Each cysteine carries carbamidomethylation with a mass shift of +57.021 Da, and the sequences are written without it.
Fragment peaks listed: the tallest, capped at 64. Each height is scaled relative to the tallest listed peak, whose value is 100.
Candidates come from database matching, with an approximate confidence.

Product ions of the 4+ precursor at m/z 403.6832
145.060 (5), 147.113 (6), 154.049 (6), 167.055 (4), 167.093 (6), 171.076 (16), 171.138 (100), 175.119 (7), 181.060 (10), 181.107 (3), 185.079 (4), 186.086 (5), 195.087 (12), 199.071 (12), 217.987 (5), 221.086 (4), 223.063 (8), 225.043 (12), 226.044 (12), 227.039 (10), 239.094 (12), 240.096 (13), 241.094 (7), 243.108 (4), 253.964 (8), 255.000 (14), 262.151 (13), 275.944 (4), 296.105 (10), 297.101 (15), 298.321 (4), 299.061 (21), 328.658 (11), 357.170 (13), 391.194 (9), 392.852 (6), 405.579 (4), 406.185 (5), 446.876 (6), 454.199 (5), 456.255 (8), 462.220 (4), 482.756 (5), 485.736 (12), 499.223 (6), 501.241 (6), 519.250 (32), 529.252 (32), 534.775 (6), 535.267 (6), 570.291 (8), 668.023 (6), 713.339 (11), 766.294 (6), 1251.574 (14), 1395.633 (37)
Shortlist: {"ESGSGHSSGLGHQESR": 0.99}
Formula: C62H98N24O27
Monoisotopic mass: 1610.7033 Da
Error: +0.2 ppm
Matched intensity: 34%
Cleavages seen: 11 of 15
From protein: Hornerin (HRNR, Q86YZ3)
Stretches of unproven order: E1-S2, G5-H6, S8-L10
Fragment matches:
145.060 5 ?
147.113 6 ?
154.049 6 ?
167.055 4 ?
167.093 6 ?
171.076 16 ?
171.138 100 ?
175.119 7 y1
181.060 10 ?
181.107 3 ?
185.079 4 ?
186.086 5 ?
195.087 12 ?
199.071 12 b2-H2O
217.987 5 ?
221.086 4 ?
223.063 8 ?
225.043 12 ?
226.044 12 ?
227.039 10 ?
239.094 12 ?
240.096 13 ?
241.094 7 ?
243.108 4 ?
253.964 8 ?
255.000 14 ?
262.151 13 y2
275.944 4 ?
296.105 10 ?
297.101 15 ?
298.321 4 ?
299.061 21 ?
328.658 11 y5(2+)
357.170 13 y6(2+)
391.194 9 y3
392.852 6 ?
405.579 4 ?
406.185 5 ?
446.876 6 y13(3+)
454.199 5 ?
456.255 8 ?
462.220 4 ?
482.756 5 ?
485.736 12 y9(2+)
499.223 6 ?
501.241 6 y4-H2O
519.250 32 y4
529.252 32 y10(2+)
534.775 6 ?
535.267 6 ?
570.291 8 ?
668.023 6 ?
713.339 11 y6
766.294 6 ?
1251.574 14 y12
1395.633 37 y14

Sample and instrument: Sampled organism(s): Homo sapiens. Experimental condition: material: kidney allograft glomeruli (laser-microdissected, FFPE). Proteolysis was carried out with trypsin. Tandem mass spectra were obtained on Q Exactive.